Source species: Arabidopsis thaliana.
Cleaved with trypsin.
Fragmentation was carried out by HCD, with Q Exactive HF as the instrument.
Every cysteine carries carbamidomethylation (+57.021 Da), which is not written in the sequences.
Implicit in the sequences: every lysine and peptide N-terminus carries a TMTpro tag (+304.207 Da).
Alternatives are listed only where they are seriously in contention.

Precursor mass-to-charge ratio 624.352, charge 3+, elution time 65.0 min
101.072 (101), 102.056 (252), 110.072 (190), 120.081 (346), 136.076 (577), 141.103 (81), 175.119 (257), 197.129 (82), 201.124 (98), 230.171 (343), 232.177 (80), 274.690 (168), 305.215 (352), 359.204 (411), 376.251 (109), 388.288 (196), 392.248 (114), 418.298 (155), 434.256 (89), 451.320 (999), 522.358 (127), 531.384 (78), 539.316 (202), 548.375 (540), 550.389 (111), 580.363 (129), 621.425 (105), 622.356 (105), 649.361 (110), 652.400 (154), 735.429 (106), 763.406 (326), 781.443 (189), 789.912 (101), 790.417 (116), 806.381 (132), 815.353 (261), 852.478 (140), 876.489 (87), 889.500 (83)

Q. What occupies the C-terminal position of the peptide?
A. Lysine, K.

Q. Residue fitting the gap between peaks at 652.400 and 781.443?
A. The gap is 129.043, which matches glutamate (E), residue mass 129.043.

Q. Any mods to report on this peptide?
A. No modification to report.

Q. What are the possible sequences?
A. AYIEALNEDPK (0.99)

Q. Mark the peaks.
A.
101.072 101 n/a
102.056 252 immonium E
110.072 190 n/a
120.081 346 n/a
136.076 577 immonium Y
141.103 81 n/a
175.119 257 n/a
197.129 82 n/a
201.124 98 n/a
230.171 343 n/a
232.177 80 n/a
274.690 168 y2^2
305.215 352 cleaved tag
359.204 411 n/a
376.251 109 b1
388.288 196 n/a
392.248 114 n/a
418.298 155 n/a
434.256 89 n/a
451.320 999 y1
522.358 127 n/a
531.384 78 n/a
539.316 202 b2
548.375 540 y2
550.389 111 n/a
580.363 129 n/a
621.425 105 n/a
622.356 105 n/a
649.361 110 n/a
652.400 154 b3
735.429 106 n/a
763.406 326 n/a
781.443 189 b4
789.912 101 n/a
790.417 116 n/a
806.381 132 n/a
815.353 261 n/a
852.478 140 b5
876.489 87 n/a
889.500 83 n/a